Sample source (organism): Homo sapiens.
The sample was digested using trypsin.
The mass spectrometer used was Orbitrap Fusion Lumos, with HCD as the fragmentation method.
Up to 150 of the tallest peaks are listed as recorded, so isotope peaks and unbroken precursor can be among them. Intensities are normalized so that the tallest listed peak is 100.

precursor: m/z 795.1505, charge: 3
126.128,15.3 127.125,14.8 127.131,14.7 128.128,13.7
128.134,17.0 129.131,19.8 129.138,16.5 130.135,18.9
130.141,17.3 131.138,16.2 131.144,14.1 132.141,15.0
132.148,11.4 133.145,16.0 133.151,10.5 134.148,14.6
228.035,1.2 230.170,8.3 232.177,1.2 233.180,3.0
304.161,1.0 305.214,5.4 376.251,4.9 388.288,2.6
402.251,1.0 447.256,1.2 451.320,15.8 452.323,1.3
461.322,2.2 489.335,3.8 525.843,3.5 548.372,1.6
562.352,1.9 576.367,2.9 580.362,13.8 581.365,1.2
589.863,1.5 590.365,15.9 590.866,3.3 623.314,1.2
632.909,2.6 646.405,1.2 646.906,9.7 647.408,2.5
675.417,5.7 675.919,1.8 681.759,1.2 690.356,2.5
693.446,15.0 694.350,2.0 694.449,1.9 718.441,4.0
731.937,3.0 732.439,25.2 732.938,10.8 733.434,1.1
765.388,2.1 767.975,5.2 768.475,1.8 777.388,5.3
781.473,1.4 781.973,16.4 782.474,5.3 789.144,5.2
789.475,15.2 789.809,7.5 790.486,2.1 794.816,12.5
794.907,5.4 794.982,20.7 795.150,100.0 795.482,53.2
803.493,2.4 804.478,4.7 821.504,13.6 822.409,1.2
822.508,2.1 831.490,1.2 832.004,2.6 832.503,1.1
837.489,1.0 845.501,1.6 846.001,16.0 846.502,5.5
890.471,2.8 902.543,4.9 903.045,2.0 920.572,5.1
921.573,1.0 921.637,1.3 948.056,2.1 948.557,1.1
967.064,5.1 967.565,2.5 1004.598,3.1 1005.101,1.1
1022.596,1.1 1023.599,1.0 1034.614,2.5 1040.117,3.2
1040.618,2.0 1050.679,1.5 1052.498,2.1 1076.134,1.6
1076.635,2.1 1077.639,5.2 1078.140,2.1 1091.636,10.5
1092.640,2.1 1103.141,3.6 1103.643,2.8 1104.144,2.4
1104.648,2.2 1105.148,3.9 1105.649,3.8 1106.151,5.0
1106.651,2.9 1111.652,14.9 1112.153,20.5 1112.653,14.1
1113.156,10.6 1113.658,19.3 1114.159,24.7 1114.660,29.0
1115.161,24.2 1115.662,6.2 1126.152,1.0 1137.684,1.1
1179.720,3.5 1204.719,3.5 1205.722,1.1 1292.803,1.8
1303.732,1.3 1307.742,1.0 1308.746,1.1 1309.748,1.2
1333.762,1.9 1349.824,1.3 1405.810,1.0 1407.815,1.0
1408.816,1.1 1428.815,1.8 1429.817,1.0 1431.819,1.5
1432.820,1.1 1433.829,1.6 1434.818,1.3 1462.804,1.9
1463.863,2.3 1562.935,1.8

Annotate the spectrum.
126.128 is reporter ion, 127.125 is reporter ion, 127.131 is reporter ion, 128.128 is reporter ion, 128.134 is reporter ion, 129.131 is reporter ion, 129.138 is reporter ion, 130.135 is reporter ion, 130.141 is reporter ion, 131.138 is reporter ion, 131.144 is reporter ion, 132.141 is reporter ion, 132.148 is reporter ion, 133.145 is reporter ion, 133.151 is reporter ion, 134.148 is reporter ion, 305.214 is whole tag, 376.251 is b(1), 402.251 is y(4)-H2O^2, 451.320 is y(1), 452.323 is y(1) 13C, 461.322 is b(3)^2, 489.335 is b(2), 525.843 is b(4)^2, 562.352 is y(2)-H2O, 580.362 is y(2), 581.365 is y(2) 13C, 590.365 is b(5)^2, 590.866 is b(5)^2 13C, 646.906 is b(6)^2, 647.408 is b(6)^2 13C, 675.417 is b(7)^2, 675.919 is b(7)^2 13C, 693.446 is y(3), 694.449 is y(3) 13C, 732.439 is b(8)^2, 732.938 is b(8)^2 13C, 733.434 is b(8)^2 13C2, 781.973 is b(9)^2, 782.474 is b(9)^2 13C, 789.144 is parent-H2O^3, 789.475 is parent-NH3^3, 789.809 is parent-NH3^3 13C, 795.150 is parent^3, 795.482 is parent^3 13C, 803.493 is y(4)-H2O, 804.478 is y(4)-NH3, 821.504 is y(4), 822.508 is y(4) 13C, 837.489 is b(10)-NH3^2, 846.001 is b(10)^2, 846.502 is b(10)^2 13C, 902.543 is b(11)^2, 903.045 is b(11)^2 13C, 920.572 is y(5), 921.573 is y(5) 13C, 921.637 is b(3), 948.056 is y(11)^2, 948.557 is y(11)^2 13C, 967.064 is b(12)^2, 967.565 is b(12)^2 13C, 1004.598 is y(12)^2, 1005.101 is y(12)^2 13C, 1034.614 is y(6), 1050.679 is b(4), 1091.636 is y(7), 1092.640 is y(7) 13C, 1179.720 is b(5), 1204.719 is y(8), 1205.722 is y(8) 13C, 1292.803 is b(6), 1333.762 is y(9), 1349.824 is b(7), 1462.804 is y(10), 1463.863 is b(8), 1562.935 is b(9)

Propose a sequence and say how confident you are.
[TMTpro]-ALK[TMTpro]EEIGNVQLEK[TMTpro], almost certain

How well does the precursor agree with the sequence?
Against the calculated m/z of 795.1507, the error is -0.3 ppm.